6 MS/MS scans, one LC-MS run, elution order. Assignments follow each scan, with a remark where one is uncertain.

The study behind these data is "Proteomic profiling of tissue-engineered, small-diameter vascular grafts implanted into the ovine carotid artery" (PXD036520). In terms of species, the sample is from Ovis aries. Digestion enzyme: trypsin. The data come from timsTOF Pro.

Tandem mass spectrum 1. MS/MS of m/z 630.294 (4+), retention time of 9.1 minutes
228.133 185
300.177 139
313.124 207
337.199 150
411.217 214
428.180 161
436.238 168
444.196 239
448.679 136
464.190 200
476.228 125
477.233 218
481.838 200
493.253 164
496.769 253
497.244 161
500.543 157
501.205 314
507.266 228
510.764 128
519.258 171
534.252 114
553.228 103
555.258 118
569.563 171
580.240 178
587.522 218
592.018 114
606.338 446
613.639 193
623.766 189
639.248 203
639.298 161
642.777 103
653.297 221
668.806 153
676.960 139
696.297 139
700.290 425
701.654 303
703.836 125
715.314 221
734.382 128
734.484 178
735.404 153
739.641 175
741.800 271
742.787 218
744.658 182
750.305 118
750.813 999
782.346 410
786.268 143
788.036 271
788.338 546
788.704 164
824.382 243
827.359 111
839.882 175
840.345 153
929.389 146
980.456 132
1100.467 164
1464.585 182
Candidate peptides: no confident match

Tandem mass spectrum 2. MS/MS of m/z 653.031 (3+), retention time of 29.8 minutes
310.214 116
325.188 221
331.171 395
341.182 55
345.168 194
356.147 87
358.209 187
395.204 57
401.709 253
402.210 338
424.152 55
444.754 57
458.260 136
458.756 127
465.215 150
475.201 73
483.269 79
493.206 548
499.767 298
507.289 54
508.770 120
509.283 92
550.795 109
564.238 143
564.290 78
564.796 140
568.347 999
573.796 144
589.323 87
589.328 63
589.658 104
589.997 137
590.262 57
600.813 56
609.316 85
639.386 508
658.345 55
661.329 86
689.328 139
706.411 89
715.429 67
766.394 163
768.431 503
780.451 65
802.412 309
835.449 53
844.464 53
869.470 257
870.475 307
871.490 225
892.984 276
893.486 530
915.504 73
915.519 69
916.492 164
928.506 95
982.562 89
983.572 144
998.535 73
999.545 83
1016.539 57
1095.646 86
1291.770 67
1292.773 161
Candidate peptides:
1) TNTRTSKVSSLQAEPLPK (confidence 0.30)
Assigned peaks: 331.171: b6++, 444.754: b8++, 483.269: y9-NH3++, 661.329: b6+, 870.475: b8-H2O+, 871.490: y16++, 928.506: y17++, 982.562: y9+
Likely interfering peptide: VAPEEHPVLLTEAPLNPK (3+, m/z 652.02): 358.209: y3+, 568.347: y5+, 639.386: y6+, 768.431: y7+, 1095.646: y10+, 1291.770: y12+

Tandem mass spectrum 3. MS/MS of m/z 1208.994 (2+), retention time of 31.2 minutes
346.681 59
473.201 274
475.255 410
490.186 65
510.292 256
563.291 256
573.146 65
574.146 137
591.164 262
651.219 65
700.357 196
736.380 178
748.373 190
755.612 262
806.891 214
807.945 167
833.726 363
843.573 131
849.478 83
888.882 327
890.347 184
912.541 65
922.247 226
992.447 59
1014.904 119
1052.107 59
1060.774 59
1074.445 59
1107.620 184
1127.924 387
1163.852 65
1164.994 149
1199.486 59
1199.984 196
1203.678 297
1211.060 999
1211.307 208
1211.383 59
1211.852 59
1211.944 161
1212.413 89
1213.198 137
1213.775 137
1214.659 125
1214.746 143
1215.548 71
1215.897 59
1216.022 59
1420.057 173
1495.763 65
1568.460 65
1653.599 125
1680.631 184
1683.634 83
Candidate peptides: unknown

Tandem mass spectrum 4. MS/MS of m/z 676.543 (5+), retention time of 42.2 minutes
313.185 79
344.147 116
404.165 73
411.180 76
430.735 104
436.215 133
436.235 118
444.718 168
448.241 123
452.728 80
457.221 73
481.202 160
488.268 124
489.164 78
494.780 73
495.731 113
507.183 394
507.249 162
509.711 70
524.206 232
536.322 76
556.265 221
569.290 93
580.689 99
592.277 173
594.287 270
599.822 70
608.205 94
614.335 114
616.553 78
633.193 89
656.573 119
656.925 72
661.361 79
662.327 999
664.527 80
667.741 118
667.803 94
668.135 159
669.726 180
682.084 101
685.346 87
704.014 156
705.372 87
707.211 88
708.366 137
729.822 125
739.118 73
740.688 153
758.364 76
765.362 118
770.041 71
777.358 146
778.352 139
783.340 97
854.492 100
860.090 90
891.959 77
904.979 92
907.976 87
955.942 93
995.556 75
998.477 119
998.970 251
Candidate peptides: none found

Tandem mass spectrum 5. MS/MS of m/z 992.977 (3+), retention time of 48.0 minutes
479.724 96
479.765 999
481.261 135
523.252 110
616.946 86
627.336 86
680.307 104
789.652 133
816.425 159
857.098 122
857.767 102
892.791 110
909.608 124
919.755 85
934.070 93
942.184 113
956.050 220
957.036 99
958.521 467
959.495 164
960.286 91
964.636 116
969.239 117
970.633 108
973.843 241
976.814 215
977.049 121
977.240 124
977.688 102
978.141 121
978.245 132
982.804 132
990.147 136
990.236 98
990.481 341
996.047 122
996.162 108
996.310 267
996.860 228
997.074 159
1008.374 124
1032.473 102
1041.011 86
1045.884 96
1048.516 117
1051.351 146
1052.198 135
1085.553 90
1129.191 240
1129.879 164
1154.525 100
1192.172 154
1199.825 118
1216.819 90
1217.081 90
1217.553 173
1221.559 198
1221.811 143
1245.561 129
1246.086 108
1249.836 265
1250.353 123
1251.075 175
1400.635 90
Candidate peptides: no confident match

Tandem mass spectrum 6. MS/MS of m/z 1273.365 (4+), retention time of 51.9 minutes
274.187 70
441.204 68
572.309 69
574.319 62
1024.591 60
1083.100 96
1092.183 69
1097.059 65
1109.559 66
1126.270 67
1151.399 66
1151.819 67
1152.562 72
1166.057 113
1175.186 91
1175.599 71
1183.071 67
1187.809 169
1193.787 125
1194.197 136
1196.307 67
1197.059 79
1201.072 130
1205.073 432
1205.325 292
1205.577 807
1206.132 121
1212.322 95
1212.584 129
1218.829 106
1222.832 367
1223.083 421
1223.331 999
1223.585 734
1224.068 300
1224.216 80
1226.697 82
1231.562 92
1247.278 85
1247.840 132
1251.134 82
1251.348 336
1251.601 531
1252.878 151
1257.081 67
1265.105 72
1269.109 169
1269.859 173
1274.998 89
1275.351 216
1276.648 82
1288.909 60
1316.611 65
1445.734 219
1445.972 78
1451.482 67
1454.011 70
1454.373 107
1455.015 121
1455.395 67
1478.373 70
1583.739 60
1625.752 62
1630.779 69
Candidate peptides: unassigned